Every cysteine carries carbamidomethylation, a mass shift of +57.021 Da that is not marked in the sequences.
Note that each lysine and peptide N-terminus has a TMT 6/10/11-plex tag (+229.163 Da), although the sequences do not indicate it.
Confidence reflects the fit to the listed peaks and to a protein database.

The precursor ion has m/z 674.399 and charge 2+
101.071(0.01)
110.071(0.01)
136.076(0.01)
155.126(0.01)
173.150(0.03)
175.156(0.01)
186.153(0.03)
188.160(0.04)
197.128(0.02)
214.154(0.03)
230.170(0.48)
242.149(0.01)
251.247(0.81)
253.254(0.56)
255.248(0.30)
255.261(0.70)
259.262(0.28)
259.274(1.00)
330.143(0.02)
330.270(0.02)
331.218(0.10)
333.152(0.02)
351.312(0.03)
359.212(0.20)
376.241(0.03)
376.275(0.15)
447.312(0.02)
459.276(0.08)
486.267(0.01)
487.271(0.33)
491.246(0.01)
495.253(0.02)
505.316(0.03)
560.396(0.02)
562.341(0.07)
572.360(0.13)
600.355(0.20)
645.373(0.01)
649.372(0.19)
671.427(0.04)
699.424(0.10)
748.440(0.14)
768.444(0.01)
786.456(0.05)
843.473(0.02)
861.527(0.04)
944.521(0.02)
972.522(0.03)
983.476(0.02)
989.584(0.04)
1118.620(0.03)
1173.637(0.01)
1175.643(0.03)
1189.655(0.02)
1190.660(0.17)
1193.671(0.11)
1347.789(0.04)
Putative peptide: EQIVSGEK, probability 99%
Modified residues: only the fixed ones | Chemical formula: C53[13C]8H104N12[15N]2O19 | Calculated monoisotopic mass: 1346.7811 Da | Explained intensity: 36% | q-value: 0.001 | Order not shown by the fragments: none
Peaks accounted for: {"Q immonium": 101.071, "intact tag": 230.170, "a1": 331.218, "b1": 359.212, "y1": 376.275, "a2": 459.276, "b2": 487.271, "y2": 505.316, "y3": 562.341, "a3": 572.360, "b3": 600.355, "y4": 649.372, "a4": 671.427, "b4": 699.424, "y5": 748.440, "b5-H2O": 768.444, "b5": 786.456, "b6": 843.473, "y6": 861.527, "a7": 944.521, "b7": 972.522, "y7": 989.584, "precursor": 1347.789}

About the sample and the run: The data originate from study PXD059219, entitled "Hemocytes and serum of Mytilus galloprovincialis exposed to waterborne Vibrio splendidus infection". The sample is from Mytilus galloprovincialis. Sample conditions: run type: fraction series; material: hemocytes; tmt mix: 5 control and 5 Vibrio splendidus infected pools; fraction: high pH fraction 3. The proteins underwent trypsin digestion. The instrument used was LTQ Orbitrap Elite.